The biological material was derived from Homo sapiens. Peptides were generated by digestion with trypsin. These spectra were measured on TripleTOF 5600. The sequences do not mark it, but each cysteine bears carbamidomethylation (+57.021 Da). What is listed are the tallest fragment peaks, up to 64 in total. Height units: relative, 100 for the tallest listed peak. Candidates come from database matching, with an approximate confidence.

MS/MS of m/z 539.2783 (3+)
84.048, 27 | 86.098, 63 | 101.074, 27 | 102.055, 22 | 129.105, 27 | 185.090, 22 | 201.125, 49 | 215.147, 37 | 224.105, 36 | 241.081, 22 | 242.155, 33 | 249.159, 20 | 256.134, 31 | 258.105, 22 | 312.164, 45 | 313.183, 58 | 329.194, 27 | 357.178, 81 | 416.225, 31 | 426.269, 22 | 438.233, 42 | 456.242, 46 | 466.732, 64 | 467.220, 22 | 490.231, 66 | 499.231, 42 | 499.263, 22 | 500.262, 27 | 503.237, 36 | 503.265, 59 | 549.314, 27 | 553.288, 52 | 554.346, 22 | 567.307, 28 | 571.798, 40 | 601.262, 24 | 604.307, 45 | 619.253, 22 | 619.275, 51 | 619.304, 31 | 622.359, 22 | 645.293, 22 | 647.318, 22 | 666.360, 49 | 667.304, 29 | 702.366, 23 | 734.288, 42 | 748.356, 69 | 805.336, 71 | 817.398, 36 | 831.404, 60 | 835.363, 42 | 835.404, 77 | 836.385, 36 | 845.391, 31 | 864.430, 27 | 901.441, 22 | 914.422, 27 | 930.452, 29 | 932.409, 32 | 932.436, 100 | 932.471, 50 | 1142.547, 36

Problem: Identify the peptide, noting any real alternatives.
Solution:
* VTSSVPLPSGSTSSPGR - 99%

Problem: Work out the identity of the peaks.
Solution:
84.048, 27 [?] | 86.098, 63 [imm(L/I)] | 101.074, 27 [?] | 102.055, 22 [?] | 129.105, 27 [?] | 185.090, 22 [?] | 201.125, 49 [b2] | 215.147, 37 [?] | 224.105, 36 [?] | 241.081, 22 [?] | 242.155, 33 [?] | 249.159, 20 [?] | 256.134, 31 [?] | 258.105, 22 [?] | 312.164, 45 [y3-NH3] | 313.183, 58 [?] | 329.194, 27 [y3] | 357.178, 81 [b4-H2O] | 416.225, 31 [y4] | 426.269, 22 [?] | 438.233, 42 [?] | 456.242, 46 [b5-H2O] | 466.732, 64 [y10^2+] | 467.220, 22 [?] | 490.231, 66 [?] | 499.231, 42 [?] | 499.263, 22 [?] | 500.262, 27 [?] | 503.237, 36 [?] | 503.265, 59 [y5] | 549.314, 27 [?] | 553.288, 52 [b6-H2O] | 554.346, 22 [?] | 567.307, 28 [?] | 571.798, 40 [y12^2+] | 601.262, 24 [?] | 604.307, 45 [y6] | 619.253, 22 [?] | 619.275, 51 [?] | 619.304, 31 [?] | 622.359, 22 [?] | 645.293, 22 [?] | 647.318, 22 [?] | 666.360, 49 [?] | 667.304, 29 [?] | 702.366, 23 [?] | 734.288, 42 [?] | 748.356, 69 [y8] | 805.336, 71 [?] | 817.398, 36 [y9-H2O] | 831.404, 60 [?] | 835.363, 42 [?] | 835.404, 77 [y9] | 836.385, 36 [?] | 845.391, 31 [?] | 864.430, 27 [?] | 901.441, 22 [?] | 914.422, 27 [y10-H2O] | 930.452, 29 [?] | 932.409, 32 [?] | 932.436, 100 [y10] | 932.471, 50 [?] | 1142.547, 36 [?]

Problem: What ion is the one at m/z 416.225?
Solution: The annotation at m/z 416.225 is y4, which stands for the last 4 residues (SPGR), charge 1+.

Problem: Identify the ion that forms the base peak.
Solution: The annotation at m/z 932.436 is y10, which stands for the last 10 residues (PSGSTSSPGR), charge 1+.

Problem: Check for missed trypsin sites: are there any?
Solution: There are none.

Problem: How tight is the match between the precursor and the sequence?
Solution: m/z (calc) = 539.2810; error = -5.1 ppm.